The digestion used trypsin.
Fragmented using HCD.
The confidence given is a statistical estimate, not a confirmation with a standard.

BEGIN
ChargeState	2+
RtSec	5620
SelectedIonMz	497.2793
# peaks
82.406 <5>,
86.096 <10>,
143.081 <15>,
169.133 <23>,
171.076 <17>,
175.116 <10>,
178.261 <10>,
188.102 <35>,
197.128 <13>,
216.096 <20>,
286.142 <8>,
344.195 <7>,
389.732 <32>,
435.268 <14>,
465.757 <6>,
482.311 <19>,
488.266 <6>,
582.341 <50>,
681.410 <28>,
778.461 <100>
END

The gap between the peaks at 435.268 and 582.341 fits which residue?
The separation is 147.073, consistent with phenylalanine (F) at residue mass 147.068.

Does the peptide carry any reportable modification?
Modifications to report: none.

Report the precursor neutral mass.
992.544 Da [(m/z − 1.00728) × 2].

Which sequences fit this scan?
#1 NTPVFFLR | 90%
#2 NTPVFFIR | 5%
Mass alone cannot separate the I and L versions.

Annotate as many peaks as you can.
y1: 175.12
y3: 435.27
y4: 582.34
y5: 681.41
y6: 778.46
y6(2+): 389.73
b2: 216.10
a2: 188.10
parent-H2O(2+): 488.27
internal PV-CO: 169.13
internal PV: 197.13
internal PVF: 344.20
immonium L/I: 86.10

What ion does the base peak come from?
For m/z 778.461, the assignment is y6: the last 6 residues (PVFFLR), charge 1+.

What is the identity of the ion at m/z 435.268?
The peak at m/z 435.268 comes from y3, that is, the last 3 residues (FLR), charge 1+.